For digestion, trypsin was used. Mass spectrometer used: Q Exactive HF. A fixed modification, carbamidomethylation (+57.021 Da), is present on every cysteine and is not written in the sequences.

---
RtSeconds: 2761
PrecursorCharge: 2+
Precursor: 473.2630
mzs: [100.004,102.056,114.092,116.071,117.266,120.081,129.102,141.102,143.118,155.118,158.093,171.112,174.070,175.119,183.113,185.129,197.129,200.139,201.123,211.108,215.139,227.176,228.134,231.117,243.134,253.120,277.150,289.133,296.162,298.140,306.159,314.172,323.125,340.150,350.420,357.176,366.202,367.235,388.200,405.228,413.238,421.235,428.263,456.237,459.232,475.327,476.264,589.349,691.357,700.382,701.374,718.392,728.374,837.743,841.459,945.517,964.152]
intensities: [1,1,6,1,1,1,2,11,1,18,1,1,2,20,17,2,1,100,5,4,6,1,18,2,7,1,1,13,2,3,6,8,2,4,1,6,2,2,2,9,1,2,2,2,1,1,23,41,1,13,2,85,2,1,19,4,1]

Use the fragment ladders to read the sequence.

For precursor m/z 473.2630 and charge 2+: neutral mass 944.511 Da.

y ions in order from the C-terminus, measured from water plus a proton (19.018):
y1 175.119: +156.101 = R
y2 306.159: +131.040 = M
y3 405.228: +99.069 = V
y4 476.264: +71.036 = A
y5 589.349: +113.085 = L/I
y6 718.392: +129.043 = E
Whole peptide (MH+) minus the last y ion: 227.13 = a gap that could be A + R, or L/I + N, or Q + V

Stepping through the b ions from the N-terminus, beginning from a proton (1.007):
b2 228.134: +227.127 = a gap that could be A + R, or L/I + N, or Q + V
b3 357.176: +129.042 = E

The steps fix [gap 227.127]ELAVMR, where a mass stands for residues that they leave open. L is written for L/I.

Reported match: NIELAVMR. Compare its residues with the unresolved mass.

- NI: calculated 227.127, observed 227.127
Peptide mass: 944.511 Da (calculated).

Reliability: almost certain
Ion assignments:
| m/z | ion |
|---|---|
| 200.139 | a2 |
| 718.392 | y6 |
| 589.349 | y5 |
| 476.264 | y4 |
| 175.119 | y1 |
| 228.134 | b2 |
| 289.133 | y2-NH3 |
| 700.382 | y6-H2O |
| 405.228 | y3 |
| 314.172 | int. ELA |
| 243.134 | int. IE |
| 357.176 | b3 |
| 306.159 | y2 |
| 215.139 | int. IE-CO |
| 945.517 | parent |
| 340.150 | b3-NH3 |
| 211.108 | b2-NH3 |
| 388.200 | y3-NH3 |
| 185.129 | int. LA |
| 231.117 | int. VM |
| 296.162 | int. ELA-H2O |
| 413.238 | int. ELAV |
| 158.093 | y1-NH3 |
| 102.056 | imm E |
| 171.112 | int. AV |
| 143.118 | int. AV-CO |